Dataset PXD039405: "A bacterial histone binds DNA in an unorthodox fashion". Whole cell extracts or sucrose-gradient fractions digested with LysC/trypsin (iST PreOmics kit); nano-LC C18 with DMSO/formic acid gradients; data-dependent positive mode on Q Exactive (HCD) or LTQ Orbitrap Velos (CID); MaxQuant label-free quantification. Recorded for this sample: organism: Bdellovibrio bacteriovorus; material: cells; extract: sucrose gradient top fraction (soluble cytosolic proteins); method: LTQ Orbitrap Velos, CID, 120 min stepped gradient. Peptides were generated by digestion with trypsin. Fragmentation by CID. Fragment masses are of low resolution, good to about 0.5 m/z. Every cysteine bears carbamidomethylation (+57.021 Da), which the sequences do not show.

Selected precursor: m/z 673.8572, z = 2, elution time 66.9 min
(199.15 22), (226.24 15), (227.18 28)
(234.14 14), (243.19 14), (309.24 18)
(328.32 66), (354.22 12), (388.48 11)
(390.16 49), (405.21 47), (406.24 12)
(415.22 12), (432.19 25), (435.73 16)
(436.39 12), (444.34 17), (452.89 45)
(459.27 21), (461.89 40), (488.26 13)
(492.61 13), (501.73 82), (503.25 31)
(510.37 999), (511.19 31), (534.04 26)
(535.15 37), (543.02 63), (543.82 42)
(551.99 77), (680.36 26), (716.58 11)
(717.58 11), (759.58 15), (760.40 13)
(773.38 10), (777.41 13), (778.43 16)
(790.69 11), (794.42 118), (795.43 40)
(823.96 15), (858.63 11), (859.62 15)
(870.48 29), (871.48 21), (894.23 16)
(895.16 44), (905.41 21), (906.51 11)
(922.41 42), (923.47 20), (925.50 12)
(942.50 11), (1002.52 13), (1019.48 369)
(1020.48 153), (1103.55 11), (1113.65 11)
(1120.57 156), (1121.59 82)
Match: LITPQNQFGNSK (prob. 99%)
Chemical formula: C59H95N17O19; Precursor mass error: +0.6 ppm; Explained intensity: 72%; Bond coverage: 7 of 11; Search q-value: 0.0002; Protein match: Pseudouridylate synthase (rsuA2, Q6MLP0); Taxon: Bdellovibrio bacteriovorus; Neutral mass: 1345.700 Da; Stretches of unproven order: G9-K12
Explained peaks: a(2) (199.15), b(2) (227.18), b(3) (328.32), y(4) (405.21), y(4) isotope (406.24), y(8)++ (461.89), y(9)-H2O++ or y(9)-NH3++ (501.73), y(9)++ (510.37), y(6) (680.36), y(7) (794.42), b(7) (795.43), y(8)-NH3 (905.41), y(8)-NH3 isotope (906.51), y(8) (922.41), y(8) isotope (923.47), y(9) (1019.48), y(9) isotope (1020.48), y(10) (1120.57), y(10) isotope (1121.59)